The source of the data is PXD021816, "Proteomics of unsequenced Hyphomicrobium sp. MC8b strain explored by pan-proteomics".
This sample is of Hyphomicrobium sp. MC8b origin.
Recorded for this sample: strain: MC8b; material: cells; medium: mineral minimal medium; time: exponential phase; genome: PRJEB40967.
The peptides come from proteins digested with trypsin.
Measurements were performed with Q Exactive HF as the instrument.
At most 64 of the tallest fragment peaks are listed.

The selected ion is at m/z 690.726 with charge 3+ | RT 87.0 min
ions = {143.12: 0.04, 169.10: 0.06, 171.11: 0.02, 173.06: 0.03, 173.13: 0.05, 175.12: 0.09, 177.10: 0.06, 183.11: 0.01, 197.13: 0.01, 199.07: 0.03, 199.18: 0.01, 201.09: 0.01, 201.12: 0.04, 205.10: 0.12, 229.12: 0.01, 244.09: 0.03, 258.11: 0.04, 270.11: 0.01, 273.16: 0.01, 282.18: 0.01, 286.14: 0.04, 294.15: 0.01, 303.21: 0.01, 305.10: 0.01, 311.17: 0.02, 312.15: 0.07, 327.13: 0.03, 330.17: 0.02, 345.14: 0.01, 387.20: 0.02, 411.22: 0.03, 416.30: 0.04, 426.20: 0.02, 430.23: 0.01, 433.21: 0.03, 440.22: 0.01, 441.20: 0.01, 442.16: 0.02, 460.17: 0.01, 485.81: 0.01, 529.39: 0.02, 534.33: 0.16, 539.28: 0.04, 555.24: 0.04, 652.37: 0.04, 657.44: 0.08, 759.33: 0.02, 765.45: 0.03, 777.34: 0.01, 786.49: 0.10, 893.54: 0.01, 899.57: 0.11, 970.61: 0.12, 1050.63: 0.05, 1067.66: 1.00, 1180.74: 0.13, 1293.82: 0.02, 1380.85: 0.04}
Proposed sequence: FGLDGAESIIPALEQIIKR, probability 0.99
PTMs: none | Elemental formula: C94H156N24O28 | Theoretical neutral mass: 2069.1521 Da | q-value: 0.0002 | Observed mass: 2069.156 Da
Peak labels: 1067.66 (y9), 534.33 (y9^2), 1180.74 (y10), 970.61 (y8), 205.10 (b2), 899.57 (y7), 786.49 (y6), 175.12 (y1), 657.44 (y5), 312.15 (internal ESI-H2O), 169.10 (internal PA), 177.10 (a2), 1050.63 (y9-NH3), 173.13 (internal SI-CO), 652.37 (internal PALEQI), 1380.85 (y12), 416.30 (y3), 201.12 (internal SI), 286.14 (internal GLD), 539.28 (internal PALEQ), 143.12 (internal GL-CO), 258.11 (internal EQ), 173.06 (internal DG), 244.09 (internal DGA), 433.21 (b4), 411.22 (internal PALE), 529.39 (y4), 1293.82 (y11), 759.33 (b8-H2O), 171.11 (internal GL), 330.17 (internal ESI), 183.11 (internal SI-H2O), 345.14 (internal GAES), 282.18 (internal IPA), 229.12 (internal LD), 201.09 (internal AE), 303.21 (y2), 485.81 (y8^2), 777.34 (b8)